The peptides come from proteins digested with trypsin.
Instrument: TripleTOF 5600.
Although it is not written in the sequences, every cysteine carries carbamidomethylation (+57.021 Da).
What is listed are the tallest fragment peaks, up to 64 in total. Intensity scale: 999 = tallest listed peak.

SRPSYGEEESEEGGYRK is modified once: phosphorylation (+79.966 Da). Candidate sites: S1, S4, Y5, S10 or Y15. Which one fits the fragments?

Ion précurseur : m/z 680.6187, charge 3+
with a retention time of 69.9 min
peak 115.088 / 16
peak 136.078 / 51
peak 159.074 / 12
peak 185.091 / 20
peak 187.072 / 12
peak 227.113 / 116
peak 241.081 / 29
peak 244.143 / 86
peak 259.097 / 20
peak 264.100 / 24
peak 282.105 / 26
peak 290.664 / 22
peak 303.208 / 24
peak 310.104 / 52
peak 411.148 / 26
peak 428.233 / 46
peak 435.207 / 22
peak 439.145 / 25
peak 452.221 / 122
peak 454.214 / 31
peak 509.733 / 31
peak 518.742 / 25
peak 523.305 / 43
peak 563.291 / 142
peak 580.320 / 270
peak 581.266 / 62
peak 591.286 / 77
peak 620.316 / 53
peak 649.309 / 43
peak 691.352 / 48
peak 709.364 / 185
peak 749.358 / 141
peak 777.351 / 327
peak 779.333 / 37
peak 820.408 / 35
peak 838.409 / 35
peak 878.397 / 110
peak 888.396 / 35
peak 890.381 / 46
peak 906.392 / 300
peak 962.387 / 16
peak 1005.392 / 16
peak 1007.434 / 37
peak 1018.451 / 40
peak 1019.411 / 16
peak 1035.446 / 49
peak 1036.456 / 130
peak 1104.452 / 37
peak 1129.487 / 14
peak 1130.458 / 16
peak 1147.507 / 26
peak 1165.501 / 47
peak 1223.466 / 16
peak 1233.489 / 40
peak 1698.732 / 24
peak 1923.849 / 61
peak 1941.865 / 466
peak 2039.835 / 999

b5+ at 591.286, b7+ at 777.351 and b8+ at 906.392 can be matched with the modification on S10, but not with it on Y5. The ion evidence from y4+ at 523.305, y5+ at 580.320 and y6+ at 709.364 matches a modified S10 and not a modification on Y15. The evidence from b5+ at 591.286, b7+ at 777.351 and b8+ at 906.392 fits S10 and not S4. The peptide is SRPSYGEEES[Phospho]EEGGYRK; the site is S10.

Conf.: very high, 99%
Peak assignments:
ion	m/z
immonium Y	136.078
internal-PS	185.091
internal-GE	187.072
b2-NH3+	227.113
b2+	244.143
y5++	290.664
y2+	303.208
b4+	428.233
y8-H3PO4++	454.214
y9-H3PO4++	518.742
y4+	523.305
y5-NH3+	563.291
y5+	580.320
b5+	591.286
y6-H2O+	691.352
y6+	709.364
a7+	749.358
b7+	777.351
y7-H2O+	820.408
y7+	838.409
a8+	878.397
b8-H2O+	888.396
b8+	906.392
y8+	1005.392
b9+	1035.446
y9-H3PO4+	1036.456
b10-H3PO4+	1104.452
y10-H3PO4+	1165.501
b11-H3PO4+	1233.489
y15-H3PO4+	1698.732
p+	2039.835